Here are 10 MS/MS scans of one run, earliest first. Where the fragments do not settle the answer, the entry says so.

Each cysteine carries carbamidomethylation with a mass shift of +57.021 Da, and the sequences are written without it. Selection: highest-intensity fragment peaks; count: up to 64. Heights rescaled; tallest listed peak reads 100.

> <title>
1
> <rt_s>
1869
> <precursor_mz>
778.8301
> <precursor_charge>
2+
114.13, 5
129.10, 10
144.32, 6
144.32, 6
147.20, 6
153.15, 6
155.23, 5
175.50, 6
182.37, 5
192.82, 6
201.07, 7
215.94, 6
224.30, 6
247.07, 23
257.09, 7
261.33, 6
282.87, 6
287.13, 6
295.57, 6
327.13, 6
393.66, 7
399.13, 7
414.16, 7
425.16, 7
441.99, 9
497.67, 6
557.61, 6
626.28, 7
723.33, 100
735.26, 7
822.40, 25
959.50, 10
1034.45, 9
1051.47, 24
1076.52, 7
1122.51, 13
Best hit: MDSTANDVPNDSYK
Confidence in the match: 0.90
Formula: C63H97N17O27S | Cleavages seen: 6 of 13 | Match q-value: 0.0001 | Source protein: Protein disulfide-isomerase A4 (PDIA4, A0A671WKI0) | Residues: 578-591 | Species: Sparus aurata
Ions assigned: y5+ at 626.28 | y6+ at 723.33 | y7+ at 822.40 | y9+ at 1051.47 | y10+ at 1122.51 | b2+ at 247.07 | b7+ at 735.26 | y1-H2O+ at 129.10 | y9-NH3+ at 1034.45 | int TAN at 287.13 | int PND at 327.13 | int PNDS at 414.16

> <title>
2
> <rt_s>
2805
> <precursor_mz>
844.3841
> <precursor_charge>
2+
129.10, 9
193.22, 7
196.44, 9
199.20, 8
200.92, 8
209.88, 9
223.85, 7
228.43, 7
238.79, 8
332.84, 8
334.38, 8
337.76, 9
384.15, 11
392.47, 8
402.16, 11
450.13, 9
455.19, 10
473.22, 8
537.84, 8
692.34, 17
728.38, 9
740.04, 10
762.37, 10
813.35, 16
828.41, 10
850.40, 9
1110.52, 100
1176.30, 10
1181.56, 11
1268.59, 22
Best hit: SSSSASAPYSAPESGFR
Confidence in the match: 0.90
Formula: C71H106N20O28 | Cleavages seen: 5 of 16 | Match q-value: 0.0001 | Source protein: Zinc finger protein 687a (ZNF687, A0A671X2G0) | Residues: 1159-1175 | Species: Sparus aurata
Ions assigned: y6+ at 692.34 | y8+ at 850.40 | y10+ at 1110.52 | y11+ at 1181.56 | y12+ at 1268.59 | b5-H2O+ at 402.16

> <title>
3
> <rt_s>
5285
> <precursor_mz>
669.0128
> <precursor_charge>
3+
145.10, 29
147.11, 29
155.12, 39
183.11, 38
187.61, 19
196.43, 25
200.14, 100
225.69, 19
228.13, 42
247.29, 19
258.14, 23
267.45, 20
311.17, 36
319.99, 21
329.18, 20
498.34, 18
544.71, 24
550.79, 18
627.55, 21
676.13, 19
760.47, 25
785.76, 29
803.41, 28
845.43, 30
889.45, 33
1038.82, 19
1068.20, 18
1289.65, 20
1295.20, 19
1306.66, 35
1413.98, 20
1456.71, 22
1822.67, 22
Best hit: NLTAGELGEFKDQLNVEK
Confidence in the match: 0.90
Formula: C87H141N23O31 | Cleavages seen: 6 of 17 | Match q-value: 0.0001 | Source protein: PYD and CARD domain containing (LOC115567534, A0A671Y486) | Residues: 16-33 | Species: Sparus aurata
Ions assigned: y1+ at 147.11 | y7+ at 845.43 | y11+ at 1306.66 | y14++ at 803.41 | y16++ at 889.45 | b2+ at 228.13 | b3+ at 329.18 | y2-H2O+ at 258.14 | b3-H2O+ at 311.17 | a2+ at 200.14

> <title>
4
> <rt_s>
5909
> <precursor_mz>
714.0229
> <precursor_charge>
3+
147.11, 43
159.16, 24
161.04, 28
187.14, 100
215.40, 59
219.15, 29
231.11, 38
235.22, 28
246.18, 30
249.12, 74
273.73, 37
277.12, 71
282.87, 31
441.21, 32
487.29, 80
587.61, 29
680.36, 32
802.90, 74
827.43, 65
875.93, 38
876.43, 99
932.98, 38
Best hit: EFIFDASRGTLDDSVPSGVK
Confidence in the match: 0.90
Formula: C94H146N24O33 | Cleavages seen: 5 of 19 | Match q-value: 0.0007 | Source protein: Plakophilin 1 (PKP1, A0A671YI06) | Residues: 503-522 | Species: Sparus aurata
Ions assigned: y1+ at 147.11 | y2+ at 246.18 | y5+ at 487.29 | b2+ at 277.12 | b16++ at 875.93 | a2+ at 249.12

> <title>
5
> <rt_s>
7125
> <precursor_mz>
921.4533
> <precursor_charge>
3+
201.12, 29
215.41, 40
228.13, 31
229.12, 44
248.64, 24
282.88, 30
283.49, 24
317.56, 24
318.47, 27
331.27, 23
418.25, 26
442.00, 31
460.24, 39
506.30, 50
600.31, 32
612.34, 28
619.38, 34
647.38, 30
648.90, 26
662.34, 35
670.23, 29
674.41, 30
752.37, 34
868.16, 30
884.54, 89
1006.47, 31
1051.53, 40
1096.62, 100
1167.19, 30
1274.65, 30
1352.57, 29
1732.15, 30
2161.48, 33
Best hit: LSRDQMFQVQGCSEPDPLLATLEK
Confidence in the match: 0.90
Formula: C118H192N32O40S2 | Cleavages seen: 6 of 23 | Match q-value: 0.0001 | Source protein: Protein phosphatase 6, regulatory subunit 3 (PPP6R3, A0A671XV44) | Residues: 182-205 | Species: Sparus aurata
Ions assigned: y6+ at 674.41 | y8+ at 884.54 | y10+ at 1096.62 | b2+ at 201.12 | b5+ at 600.31 | b8+ at 1006.47

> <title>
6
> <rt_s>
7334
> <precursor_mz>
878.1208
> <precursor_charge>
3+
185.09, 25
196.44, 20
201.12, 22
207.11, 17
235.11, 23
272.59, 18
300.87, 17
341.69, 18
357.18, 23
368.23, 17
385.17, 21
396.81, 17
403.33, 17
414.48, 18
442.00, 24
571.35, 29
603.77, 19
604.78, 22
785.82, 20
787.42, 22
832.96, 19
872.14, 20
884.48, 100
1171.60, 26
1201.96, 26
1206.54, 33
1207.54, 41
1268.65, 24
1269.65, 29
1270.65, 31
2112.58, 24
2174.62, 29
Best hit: LSIPGLQGESDGPLPSAEPSEPSLVR
Confidence in the match: 0.60
Ions assigned: y5+ at 571.35 | y8+ at 884.48 | y11+ at 1171.60 | y12+ at 1268.65 | b2+ at 201.12 | int PSAE at 385.17 | y12+ isotope at 1269.65 | y12+ 2nd isotope at 1270.65

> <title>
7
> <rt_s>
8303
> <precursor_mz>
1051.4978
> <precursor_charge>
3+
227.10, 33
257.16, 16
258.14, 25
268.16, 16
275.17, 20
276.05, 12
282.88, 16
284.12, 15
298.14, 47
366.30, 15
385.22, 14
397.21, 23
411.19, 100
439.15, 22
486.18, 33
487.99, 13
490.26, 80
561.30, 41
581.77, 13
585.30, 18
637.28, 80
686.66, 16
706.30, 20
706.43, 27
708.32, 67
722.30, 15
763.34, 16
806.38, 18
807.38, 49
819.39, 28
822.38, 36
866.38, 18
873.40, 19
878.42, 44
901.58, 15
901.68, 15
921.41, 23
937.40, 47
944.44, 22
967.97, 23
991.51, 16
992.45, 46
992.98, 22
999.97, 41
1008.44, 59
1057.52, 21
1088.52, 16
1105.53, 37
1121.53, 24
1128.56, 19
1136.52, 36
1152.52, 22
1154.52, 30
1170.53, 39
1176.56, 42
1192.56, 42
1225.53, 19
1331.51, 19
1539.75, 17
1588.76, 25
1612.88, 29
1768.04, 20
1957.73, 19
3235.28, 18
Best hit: YTAPAVCFMIPPTDPEAVAIADNM(+15.99)ASQQK
Confidence in the match: 0.90
Formula: C137H214N34O45S3 | Cleavages seen: 11 of 28 | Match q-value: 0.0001 | Source protein: Periplakin (PPL, A0A671V0I1) | Residues: 439-467 | Species: Sparus aurata
Ions assigned: y2+ at 275.17 | y4+ at 490.26 | y5+ at 561.30 | y7+ at 822.38 | y8+ at 937.40 | y9+ at 1008.44 | y10+ at 1121.53 | y11+ at 1192.56 | y15+ at 1588.76 | y19++ at 999.97 | b7+ at 763.34 | b10+ at 1154.52 | y2-H2O+ at 257.16 | y2-NH3+ at 258.14 | y3-H2O+ at 385.22 | y8-CH4SO+ at 873.40 | y9-CH4SO+ at 944.44 | y10-CH4SO+ at 1057.52 | y11-CH4SO+ at 1128.56 | y19-CH4SO++ at 967.97 | b6-H2O+ at 585.30 | b10-H2O+ at 1136.52 | int PAV at 268.16 | int PEA at 298.14 | int PEAV at 397.21 | int PPTD at 411.19 | int CFM at 439.15 | int PPTDPE at 637.28 | int PAVCFM at 706.30

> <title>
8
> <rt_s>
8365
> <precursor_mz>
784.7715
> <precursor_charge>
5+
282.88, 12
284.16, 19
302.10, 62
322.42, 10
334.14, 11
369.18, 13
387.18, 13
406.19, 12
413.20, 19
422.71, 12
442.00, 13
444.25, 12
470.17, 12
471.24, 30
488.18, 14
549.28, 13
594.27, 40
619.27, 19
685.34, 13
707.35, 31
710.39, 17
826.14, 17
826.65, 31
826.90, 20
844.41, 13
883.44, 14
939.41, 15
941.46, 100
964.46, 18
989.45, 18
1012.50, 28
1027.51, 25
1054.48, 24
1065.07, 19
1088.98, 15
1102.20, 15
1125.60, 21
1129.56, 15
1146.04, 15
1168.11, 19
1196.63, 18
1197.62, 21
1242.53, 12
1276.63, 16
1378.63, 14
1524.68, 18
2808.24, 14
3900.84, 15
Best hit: GFGEDLPSVENEVEEHNIFHSEVEALAPHISTSGDK
Confidence in the match: 0.90
Formula: C170H255N45O62 | Cleavages seen: 9 of 35 | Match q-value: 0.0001 | Source protein: Periplakin (PPL, A0A671V0I1) | Residues: 149-184 | Species: Sparus aurata
Ions assigned: y4+ at 406.19 | y6+ at 594.27 | y7+ at 707.35 | y8+ at 844.41 | y8++ at 422.71 | y9+ at 941.46 | y9++ at 471.24 | y10+ at 1012.50 | y11+ at 1125.60 | y12+ at 1196.63 | b6+ at 619.27 | b5-H2O+ at 488.18 | b18-H2O++ at 989.45 | int PSV at 284.16 | int GED at 302.10 | int FGE at 334.14 | int DLPS at 413.20

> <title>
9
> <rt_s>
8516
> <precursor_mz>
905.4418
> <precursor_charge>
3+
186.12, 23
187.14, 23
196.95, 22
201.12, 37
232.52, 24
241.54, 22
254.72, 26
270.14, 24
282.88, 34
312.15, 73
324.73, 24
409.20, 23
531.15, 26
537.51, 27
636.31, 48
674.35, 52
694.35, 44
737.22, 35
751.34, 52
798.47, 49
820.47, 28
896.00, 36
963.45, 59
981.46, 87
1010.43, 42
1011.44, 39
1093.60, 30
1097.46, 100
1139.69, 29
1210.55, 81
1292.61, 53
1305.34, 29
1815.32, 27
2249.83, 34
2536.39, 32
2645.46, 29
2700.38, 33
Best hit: ISHGGLEEGTPVDLVLSCVDNFEAR
Confidence in the match: 0.90
Formula: C116H184N32O41S | Cleavages seen: 9 of 24 | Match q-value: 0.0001 | Source protein: Ubiquitin-like modifier-activating enzyme 5 (UBA5, A0A671VZY5) | Residues: 165-189 | Species: Sparus aurata
Ions assigned: y5+ at 636.31 | y6+ at 751.34 | y8+ at 1010.43 | y9+ at 1097.46 | y10+ at 1210.55 | b2+ at 201.12 | b7+ at 694.35 | b10+ at 981.46 | b13+ at 1292.61 | b10-H2O+ at 963.45 | int PVD at 312.15

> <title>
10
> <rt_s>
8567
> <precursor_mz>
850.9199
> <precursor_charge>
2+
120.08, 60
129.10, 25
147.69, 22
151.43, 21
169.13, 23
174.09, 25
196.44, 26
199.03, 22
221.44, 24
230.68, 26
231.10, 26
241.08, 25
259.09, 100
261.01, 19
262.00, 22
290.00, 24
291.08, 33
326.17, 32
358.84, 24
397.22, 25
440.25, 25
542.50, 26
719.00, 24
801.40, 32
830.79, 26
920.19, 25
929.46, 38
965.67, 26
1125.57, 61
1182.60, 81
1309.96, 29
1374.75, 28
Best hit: EEIFGPVQCIFSFK
Confidence in the match: 0.90
Formula: C80H117N17O22S | Cleavages seen: 5 of 13 | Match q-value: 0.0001 | Source protein: Aldehyde dehydrogenase 1 family, member A3 (ALDH1A3, A0A671V356) | Residues: 421-434 | Species: Sparus aurata
Ions assigned: y6+ at 801.40 | y7+ at 929.46 | y9+ at 1125.57 | y10+ at 1182.60 | b2+ at 259.09 | y1-H2O+ at 129.10 | b2-H2O+ at 241.08 | a2+ at 231.10 | F immonium at 120.08

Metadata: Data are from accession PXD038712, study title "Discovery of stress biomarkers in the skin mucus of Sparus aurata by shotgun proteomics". The analysed material came from Sparus aurata. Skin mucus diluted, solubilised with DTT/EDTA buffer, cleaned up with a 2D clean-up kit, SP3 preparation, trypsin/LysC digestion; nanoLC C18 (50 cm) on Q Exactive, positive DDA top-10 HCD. Recorded for this sample: material: skin mucus; treatment: hypoxia. Proteins were proteolysed with trypsin. Instrument = Q Exactive.